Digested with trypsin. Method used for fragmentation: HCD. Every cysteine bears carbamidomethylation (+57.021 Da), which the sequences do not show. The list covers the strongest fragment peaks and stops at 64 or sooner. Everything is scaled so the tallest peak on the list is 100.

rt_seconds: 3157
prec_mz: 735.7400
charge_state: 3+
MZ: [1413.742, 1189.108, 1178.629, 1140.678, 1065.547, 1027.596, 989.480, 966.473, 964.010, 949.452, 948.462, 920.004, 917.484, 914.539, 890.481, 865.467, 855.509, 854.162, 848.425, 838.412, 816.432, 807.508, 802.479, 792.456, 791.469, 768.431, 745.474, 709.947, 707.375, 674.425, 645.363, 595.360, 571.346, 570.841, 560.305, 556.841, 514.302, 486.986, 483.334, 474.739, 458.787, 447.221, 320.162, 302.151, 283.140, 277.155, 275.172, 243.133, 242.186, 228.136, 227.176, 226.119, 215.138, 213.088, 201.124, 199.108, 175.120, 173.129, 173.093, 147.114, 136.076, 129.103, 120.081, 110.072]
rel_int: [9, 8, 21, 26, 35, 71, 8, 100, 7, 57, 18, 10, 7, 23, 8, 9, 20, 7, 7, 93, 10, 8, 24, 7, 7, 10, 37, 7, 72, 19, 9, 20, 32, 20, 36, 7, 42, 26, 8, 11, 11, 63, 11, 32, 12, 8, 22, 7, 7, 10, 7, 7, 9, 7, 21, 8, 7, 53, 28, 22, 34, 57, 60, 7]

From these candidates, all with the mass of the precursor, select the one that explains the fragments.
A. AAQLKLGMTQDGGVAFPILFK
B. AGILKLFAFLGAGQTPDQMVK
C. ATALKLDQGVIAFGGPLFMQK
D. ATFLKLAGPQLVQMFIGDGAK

(D)
Matches among the b and y ions: 1 for A, 2 for B, 3 for C and 17 for D.

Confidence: confident, 99%
Identified fragments: 147.114 is y1; 275.172 is y3; 447.221 is y5; 560.305 is y6; 707.375 is y7; 838.412 is y8; 966.473 is y9; 1065.547 is y10; 1178.629 is y11; 173.093 is b2; 320.162 is b3; 674.425 is b6; 802.479 is b8; 1027.596 is b10; 514.302 is b10^2; 1140.678 is b11; 570.841 is b11^2; 129.103 is y1-H2O; 201.124 is y2-NH3; 948.462 is y9-H2O; 949.452 is y9-NH3; 474.739 is y9-H2O^2; 302.151 is b3-H2O; 226.119 is internal-PQ; 228.136 is internal-VQ; 242.186 is internal-LK; 283.140 is internal-GPQ; 120.081 is immonium F